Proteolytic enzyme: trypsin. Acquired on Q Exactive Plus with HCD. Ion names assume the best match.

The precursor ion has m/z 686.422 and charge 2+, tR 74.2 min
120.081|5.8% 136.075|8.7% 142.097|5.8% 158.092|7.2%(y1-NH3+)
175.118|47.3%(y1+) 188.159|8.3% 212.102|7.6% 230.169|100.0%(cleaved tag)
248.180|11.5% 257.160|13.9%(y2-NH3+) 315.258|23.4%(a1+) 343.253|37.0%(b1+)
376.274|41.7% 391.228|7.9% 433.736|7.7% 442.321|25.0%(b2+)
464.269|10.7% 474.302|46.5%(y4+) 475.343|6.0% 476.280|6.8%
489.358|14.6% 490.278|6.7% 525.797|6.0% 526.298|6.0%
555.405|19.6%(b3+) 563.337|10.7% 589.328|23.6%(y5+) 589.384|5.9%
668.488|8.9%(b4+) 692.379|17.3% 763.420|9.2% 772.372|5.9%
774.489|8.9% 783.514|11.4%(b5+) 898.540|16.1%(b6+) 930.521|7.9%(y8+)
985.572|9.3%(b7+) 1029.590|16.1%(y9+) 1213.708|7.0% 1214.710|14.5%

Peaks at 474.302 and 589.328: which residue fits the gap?
The residue matching the gap of 115.026 is aspartate (D), residue mass 115.027.

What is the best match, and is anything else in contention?
#1 [+229.1629]-IVLIDDSIVR (0.99)

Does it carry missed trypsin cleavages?
None.

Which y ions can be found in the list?
y1, y4, y5, y8 and y9.

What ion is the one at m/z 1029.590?
m/z 1029.590 is labelled y9+, which refers to the last 9 residues (VLIDDSIVR), charge 1+.